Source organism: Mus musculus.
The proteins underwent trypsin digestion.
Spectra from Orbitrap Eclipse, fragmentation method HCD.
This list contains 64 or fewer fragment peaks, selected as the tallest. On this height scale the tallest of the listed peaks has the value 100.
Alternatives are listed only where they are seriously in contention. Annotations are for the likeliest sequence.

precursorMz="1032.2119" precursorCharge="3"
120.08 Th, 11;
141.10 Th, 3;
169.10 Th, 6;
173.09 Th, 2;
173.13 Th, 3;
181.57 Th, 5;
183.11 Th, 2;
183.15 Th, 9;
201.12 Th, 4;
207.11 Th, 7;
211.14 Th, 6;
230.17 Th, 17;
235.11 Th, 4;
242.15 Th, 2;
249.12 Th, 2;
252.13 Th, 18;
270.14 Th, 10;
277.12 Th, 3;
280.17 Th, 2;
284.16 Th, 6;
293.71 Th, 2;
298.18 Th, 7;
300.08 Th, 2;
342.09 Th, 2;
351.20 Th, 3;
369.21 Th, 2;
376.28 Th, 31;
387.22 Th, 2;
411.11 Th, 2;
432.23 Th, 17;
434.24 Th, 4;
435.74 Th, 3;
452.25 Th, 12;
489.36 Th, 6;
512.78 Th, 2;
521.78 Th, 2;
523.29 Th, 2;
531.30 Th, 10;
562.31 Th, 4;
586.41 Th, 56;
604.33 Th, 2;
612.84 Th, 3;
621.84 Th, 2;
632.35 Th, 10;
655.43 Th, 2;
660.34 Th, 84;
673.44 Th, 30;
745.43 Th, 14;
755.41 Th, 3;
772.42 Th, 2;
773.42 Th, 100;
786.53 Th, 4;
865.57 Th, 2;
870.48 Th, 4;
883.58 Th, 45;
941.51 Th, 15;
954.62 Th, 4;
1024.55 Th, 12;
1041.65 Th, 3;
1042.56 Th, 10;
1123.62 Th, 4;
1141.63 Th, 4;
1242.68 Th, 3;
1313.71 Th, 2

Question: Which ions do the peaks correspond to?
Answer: immonium F = 120.08, PA-CO internal = 141.10, PA internal = 169.10, AT internal = 173.09, TV-CO internal = 173.13, TV-H2O internal = 183.11, IP-CO internal = 183.15, TV internal = 201.12, FS-CO internal = 207.11, IP internal = 211.14, cleaved tag = 230.17, FS internal = 235.11, FE-CO internal = 249.12, PAT-H2O internal = 252.13, PAT internal = 270.14, FE internal = 277.12, PLS-H2O internal = 280.17, y3^2+ = 293.71, PLS internal = 298.18, PATV internal = 369.21, y1 = 376.28, b2 = 432.23, y2 = 489.36, b3 = 531.30, y3 = 586.41, a4 = 632.35, y4-H2O = 655.43, b4 = 660.34, y4 = 673.44, a5 = 745.43, b5-H2O = 755.41, b5 = 773.42, y5 = 786.53, y6-H2O = 865.57, b6 = 870.48, y6 = 883.58, b7 = 941.51, y7 = 954.62, b8-H2O = 1024.55, y8 = 1041.65, b8 = 1042.56, b9-H2O = 1123.62, b9 = 1141.63, b10 = 1242.68, b11 = 1313.71

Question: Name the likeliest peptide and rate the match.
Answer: (tmt)-SDVEIPATVTAFSFEDDSAPLSPLK(tmt)
How sure: 0.99

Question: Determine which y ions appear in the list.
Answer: y1, y2, y3, y4, y5, y6, y7 and y8.